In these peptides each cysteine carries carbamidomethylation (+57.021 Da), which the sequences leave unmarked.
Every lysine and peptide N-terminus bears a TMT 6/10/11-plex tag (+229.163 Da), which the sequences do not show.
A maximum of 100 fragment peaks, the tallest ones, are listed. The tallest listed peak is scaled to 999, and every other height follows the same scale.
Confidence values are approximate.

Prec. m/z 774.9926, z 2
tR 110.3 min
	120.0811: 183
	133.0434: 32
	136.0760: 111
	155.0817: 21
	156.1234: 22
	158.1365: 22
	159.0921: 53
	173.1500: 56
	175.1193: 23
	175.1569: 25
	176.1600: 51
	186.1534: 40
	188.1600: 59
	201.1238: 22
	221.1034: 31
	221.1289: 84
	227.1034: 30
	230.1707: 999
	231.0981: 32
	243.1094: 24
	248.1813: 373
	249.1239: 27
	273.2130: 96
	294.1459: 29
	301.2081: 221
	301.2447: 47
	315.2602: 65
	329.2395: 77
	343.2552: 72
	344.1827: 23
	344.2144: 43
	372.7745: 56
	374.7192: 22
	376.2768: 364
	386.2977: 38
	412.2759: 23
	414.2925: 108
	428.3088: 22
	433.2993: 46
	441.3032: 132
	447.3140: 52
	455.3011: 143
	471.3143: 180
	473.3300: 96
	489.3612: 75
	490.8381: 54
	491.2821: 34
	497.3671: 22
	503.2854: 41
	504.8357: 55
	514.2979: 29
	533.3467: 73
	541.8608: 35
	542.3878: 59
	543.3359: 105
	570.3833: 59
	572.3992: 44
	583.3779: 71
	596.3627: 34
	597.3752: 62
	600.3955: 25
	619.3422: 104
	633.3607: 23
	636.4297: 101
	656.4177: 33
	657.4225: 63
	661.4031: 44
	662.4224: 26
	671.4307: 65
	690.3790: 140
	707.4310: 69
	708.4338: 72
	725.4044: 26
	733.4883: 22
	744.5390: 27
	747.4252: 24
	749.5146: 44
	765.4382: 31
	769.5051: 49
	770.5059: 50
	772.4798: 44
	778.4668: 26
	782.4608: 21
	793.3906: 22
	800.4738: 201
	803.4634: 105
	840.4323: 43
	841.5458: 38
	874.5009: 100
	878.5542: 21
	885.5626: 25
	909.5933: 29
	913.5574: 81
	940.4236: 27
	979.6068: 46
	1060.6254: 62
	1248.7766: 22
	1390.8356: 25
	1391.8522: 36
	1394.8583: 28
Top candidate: ALGVTEIFIK
Reliability: high, 99%
Lower-ranked matches: n/a
PTMs: only the fixed ones
Molecular formula: C68[13C]8H127N13[15N]2O18
Mass error: +0.9 ppm
Intensity explained: 44%
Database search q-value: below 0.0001
From protein: Neuroserpin (Serpini1, O35684)
Position in protein: 309-318
Species: Mus musculus
Order not shown by the fragments: none
Annotated peaks: 376.28 y1 | 489.36 y2 | 636.43 y3 | 749.51 y4 | 878.55 y5 | 979.61 y6 | 1248.78 y9 | 301.21 b1 | 414.29 b2 | 471.31 b3 | 570.38 b4 | 671.43 b5 | 800.47 b6 | 913.56 b7 | 1060.63 b8 | 782.46 b6-H2O | 273.21 a1 | 386.30 a2 | 542.39 a4 | 772.48 a6 | 885.56 a7 | 344.18 TEI internal | 503.29 EIFI internal | 120.08 immonium F | 230.17 intact tag
Probably mixed in: NFQALAHTWWDEYGK (3+, m/z 775.40): 433.30 y2 | 491.28 b2 | 596.36 y3 | 619.34 b3 | 690.38 b4 | 725.40 y4 | 803.46 b5 | 840.43 y5 | 874.50 b6

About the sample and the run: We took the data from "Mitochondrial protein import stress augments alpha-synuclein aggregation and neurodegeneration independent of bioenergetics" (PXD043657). Derived from Mus musculus. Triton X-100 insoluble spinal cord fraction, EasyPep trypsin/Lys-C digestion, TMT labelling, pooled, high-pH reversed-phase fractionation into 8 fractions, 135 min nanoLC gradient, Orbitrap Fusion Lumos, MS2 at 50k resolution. Digestion protease: trypsin. Data acquired on Orbitrap Fusion Lumos.